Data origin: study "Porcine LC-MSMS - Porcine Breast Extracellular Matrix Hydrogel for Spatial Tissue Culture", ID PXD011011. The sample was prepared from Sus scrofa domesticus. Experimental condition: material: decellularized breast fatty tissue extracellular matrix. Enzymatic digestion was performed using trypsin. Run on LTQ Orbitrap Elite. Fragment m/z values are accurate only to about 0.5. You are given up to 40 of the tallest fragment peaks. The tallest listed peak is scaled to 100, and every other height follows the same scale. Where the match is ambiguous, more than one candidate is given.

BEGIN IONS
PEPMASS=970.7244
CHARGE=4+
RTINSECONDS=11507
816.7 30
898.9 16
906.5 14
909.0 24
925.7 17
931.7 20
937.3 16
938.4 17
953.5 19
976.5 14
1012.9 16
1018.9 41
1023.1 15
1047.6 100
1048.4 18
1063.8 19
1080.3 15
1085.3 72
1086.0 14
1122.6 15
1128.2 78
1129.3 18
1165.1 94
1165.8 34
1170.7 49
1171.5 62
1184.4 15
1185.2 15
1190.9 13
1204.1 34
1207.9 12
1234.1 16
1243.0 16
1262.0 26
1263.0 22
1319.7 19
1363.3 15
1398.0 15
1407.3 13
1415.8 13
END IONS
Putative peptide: VGNVQELSELSEQVLETLHDAMHETLC[Carbamidomethyl]PGVTDISK isolated at M+1
Chance of being right: 80%
Precursor neutral mass: 3878.868 Da (M+1 peak)
Ions assigned:
b9-H2O+	938.4
y9+	976.5
y28+++	1047.6
y29+++	1085.3
y31+++	1170.7
y21++	1184.4
y22++	1234.1
y12+	1319.7